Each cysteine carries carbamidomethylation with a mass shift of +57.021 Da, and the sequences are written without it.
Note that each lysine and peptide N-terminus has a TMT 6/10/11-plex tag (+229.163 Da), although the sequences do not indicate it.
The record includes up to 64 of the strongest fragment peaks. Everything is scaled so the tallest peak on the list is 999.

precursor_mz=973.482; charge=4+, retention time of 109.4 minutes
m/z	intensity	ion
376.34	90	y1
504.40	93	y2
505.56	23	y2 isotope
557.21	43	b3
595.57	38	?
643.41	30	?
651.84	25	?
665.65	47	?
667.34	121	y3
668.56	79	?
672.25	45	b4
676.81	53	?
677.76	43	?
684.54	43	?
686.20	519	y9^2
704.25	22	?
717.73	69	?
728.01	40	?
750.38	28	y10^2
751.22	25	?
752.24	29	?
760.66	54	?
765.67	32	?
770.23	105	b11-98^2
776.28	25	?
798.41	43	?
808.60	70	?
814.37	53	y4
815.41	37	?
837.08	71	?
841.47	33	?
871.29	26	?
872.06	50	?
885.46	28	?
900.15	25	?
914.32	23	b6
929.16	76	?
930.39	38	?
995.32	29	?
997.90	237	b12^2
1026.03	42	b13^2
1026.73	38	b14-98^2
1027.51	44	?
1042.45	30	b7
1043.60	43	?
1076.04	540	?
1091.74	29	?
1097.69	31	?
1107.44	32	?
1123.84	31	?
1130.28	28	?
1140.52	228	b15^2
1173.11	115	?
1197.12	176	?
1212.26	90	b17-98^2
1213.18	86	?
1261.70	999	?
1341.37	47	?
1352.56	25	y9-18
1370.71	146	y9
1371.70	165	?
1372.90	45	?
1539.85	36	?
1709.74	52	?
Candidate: DVLDIEQFS(ph)T(ph)VKGVELEPTDQDFYQK - confident, 99%
Chemical formula: C160[13C]12H269N34[15N]3O60P2
Theoretical neutral mass: 3889.8924 Da
Matched intensity: 35%
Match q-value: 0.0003
Protein: G protein-coupled receptor kinase 6 (GRK6, P43250)
Protein positions: 476-501
Protein's organism: Homo sapiens
Observed mass: 3889.899 Da
Residues the ladder does not order: D1-L3, I5-E6, F8-K12, V14-E15, P18-D22

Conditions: Species sampled: Homo sapiens. The protease used was trypsin. Tandem mass spectra were obtained on Orbitrap Fusion Lumos by means of CID fragmentation. Fragment tolerance: 0.5 m/z.